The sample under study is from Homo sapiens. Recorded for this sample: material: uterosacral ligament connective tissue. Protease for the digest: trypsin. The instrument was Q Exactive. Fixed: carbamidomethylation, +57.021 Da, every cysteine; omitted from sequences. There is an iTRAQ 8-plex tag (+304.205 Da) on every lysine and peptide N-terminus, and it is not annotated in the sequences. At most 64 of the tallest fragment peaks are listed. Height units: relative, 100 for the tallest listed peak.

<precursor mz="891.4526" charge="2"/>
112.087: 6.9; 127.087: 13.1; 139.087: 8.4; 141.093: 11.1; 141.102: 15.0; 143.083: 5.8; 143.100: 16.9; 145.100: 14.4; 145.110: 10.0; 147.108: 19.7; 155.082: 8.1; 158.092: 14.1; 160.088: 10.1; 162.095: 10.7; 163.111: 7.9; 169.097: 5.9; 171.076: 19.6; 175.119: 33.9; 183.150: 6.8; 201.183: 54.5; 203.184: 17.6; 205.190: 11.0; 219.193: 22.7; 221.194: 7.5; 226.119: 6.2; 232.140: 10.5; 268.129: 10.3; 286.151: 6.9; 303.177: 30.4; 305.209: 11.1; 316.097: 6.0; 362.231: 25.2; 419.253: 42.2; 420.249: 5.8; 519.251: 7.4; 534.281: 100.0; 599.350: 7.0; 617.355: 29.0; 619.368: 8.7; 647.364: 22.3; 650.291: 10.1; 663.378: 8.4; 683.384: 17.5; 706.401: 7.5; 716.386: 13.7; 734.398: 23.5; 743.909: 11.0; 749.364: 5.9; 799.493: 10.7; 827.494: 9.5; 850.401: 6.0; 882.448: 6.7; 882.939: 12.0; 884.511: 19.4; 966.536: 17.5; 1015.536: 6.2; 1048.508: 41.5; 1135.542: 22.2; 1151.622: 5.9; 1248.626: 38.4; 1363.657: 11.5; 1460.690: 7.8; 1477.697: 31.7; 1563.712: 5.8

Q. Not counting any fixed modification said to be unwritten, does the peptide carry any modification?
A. No modifications to list.

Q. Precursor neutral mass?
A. It is 1780.891 Da, since (m/z − 1.00728) × 2 gives that value.

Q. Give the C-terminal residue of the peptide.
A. Residue: arginine (R).

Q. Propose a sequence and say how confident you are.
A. NDLSPTTVMSEGAR [very high, 99%]

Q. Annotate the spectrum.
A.
* 112.087 = imm. R-NH3
* 158.092 = y1-NH3
* 175.119 = y1
* 286.151 = y3-NH3
* 303.177 = y3
* 305.209 = cleaved tag
* 419.253 = b1
* 519.251 = y5
* 534.281 = b2
* 619.368 = a3
* 647.364 = b3
* 650.291 = y6
* 706.401 = a4
* 716.386 = b4-H2O
* 734.398 = b4
* 749.364 = y7
* 850.401 = y8
* 882.448 = precursor-H2O++
* 882.939 = precursor-NH3++
* 1015.536 = b7-H2O
* 1048.508 = y10
* 1135.542 = y11
* 1248.626 = y12
* 1363.657 = y13